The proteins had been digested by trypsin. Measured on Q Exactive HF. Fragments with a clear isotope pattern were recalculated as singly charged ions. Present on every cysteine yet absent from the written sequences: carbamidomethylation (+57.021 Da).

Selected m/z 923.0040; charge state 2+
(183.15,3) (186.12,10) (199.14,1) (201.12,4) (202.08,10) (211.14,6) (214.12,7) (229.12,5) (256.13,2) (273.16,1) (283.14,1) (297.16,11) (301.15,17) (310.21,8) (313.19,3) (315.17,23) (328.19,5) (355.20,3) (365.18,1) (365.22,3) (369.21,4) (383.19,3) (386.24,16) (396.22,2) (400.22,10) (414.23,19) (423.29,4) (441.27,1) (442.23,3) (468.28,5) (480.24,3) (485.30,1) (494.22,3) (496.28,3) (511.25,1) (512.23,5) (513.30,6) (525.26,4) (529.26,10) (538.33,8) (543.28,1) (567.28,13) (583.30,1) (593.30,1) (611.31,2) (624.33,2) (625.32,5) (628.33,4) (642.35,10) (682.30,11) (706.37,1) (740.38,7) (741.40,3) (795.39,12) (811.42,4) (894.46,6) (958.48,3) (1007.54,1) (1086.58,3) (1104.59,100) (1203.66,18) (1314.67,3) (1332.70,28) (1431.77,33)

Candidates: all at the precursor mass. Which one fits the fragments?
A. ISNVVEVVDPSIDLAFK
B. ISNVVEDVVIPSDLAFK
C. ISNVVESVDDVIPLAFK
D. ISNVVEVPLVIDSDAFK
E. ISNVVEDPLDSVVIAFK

D - ISNVVEVPLVIDSDAFK. How many b and y ions match? 11 for A, 9 for B, 9 for C, 17 for D and 9 for E.

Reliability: 0.99
Marked peaks: 183.15 (PL-28 internal); 186.12 (NV-28 internal); 199.14 (VV internal); 201.12 (b2); 202.08 (SN internal); 211.14 (PL internal); 214.12 (NV internal); 229.12 (VE internal); 283.14 (SNV-18 internal); 297.16 (b3-18); 301.15 (SNV internal); 310.21 (VPL internal); 313.19 (NVV internal); 315.17 (b3); 328.19 (VVE internal); 365.22 (y3); 386.24 (a4); 396.22 (b4-18); 400.22 (SNVV internal); 414.23 (b4); 423.29 (PLVI internal); 441.27 (LVID internal); 442.23 (NVVE internal); 480.24 (y4); 485.30 (a5); 496.28 (b5-17); 513.30 (b5); 538.33 (PLVID internal); 567.28 (y5); 624.33 (b6-18); 625.32 (b6-17); 642.35 (b6); 682.30 (y6); 741.40 (b7); 795.39 (y7); 894.46 (y8); 1007.54 (y9); 1086.58 (y10-18); 1104.59 (y10); 1203.66 (y11); 1314.67 (y12-18); 1332.70 (y12); 1431.77 (y13)